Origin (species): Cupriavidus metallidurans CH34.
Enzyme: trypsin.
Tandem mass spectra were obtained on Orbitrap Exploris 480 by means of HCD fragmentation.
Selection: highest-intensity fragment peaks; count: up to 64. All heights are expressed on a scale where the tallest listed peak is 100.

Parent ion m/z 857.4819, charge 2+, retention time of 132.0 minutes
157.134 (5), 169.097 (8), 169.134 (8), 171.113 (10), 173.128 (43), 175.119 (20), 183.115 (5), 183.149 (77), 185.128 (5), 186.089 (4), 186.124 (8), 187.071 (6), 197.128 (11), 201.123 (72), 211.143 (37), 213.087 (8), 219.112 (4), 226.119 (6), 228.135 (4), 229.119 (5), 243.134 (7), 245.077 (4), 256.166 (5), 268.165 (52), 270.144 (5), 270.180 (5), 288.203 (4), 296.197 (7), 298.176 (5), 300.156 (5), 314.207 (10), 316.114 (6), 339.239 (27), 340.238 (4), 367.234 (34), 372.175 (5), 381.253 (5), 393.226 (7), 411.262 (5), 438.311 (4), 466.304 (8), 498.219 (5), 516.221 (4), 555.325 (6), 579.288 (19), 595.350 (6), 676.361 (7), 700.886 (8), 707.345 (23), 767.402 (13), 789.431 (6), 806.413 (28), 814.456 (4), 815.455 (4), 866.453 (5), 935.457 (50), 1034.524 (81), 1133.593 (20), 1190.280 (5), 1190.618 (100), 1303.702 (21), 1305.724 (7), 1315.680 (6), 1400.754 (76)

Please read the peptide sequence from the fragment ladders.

The precursor has m/z 857.4819 and charge 2+, which gives a neutral mass of 1712.949 Da.

y ions, from the C-terminus, starting at water plus a proton (19.018):
y1 175.119: +156.101 = R
y3 393.226: +218.107 = a gap that may be A + F (this step gives no order)
y(n) 579.288: +186.062 = a gap that may be W, or A + D, or E + G (this step gives no order)
y(n) 707.345: +128.057 = Q
y(n) 806.413: +99.068 = V
y(n) 935.457: +129.044 = E
y(n) 1034.524: +99.067 = V
y(n) 1133.593: +99.069 = V
y(n) 1190.618: +57.025 = G
y(n) 1303.702: +113.084 = L/I
y(n) 1400.754: +97.052 = P
Gap between the last y ion and the whole peptide (MH+): 313.20 = a gap, left open

The b series is read from the N-terminus and starts from a proton (1.007):
b2 201.123: +200.116 = a gap that may be L/I + S, or T + V (this step gives no order)
b3 314.207: +113.084 = L/I
b4 411.262: +97.055 = P

What the steps support is [200.116 Da]LPLGVVEVQ[186.062 Da][218.107 Da]R; they leave the rest open. Any L could be I.

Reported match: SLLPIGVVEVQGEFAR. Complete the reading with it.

SL weighs 200.116, for the gap of 200.116.
GE weighs 186.064, for the gap of 186.062.
FA weighs 218.106, for the gap of 218.107.
Its calculated mass is 1712.946 Da, and the precursor gives 1712.949.

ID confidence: confident
Peak identities:
171.113,internal IG
173.128,a2
175.119,y1
183.115,b2-H2O
183.149,internal LP-CO
186.089,internal QG
187.071,internal GE
201.123,b2
211.143,internal LP
219.112,internal FA
228.135,internal VQ
229.119,internal VE
256.166,internal GVV
268.165,internal PIG
270.180,internal IGV
296.197,b3-H2O
314.207,b3
367.234,internal PIGV
393.226,y3
411.262,b4
466.304,internal PIGVV
579.288,y5
700.886,y13 2+
707.345,y6
806.413,y7
935.457,y8
1034.524,y9
1133.593,y10
1190.618,y11
1303.702,y12
1400.754,y13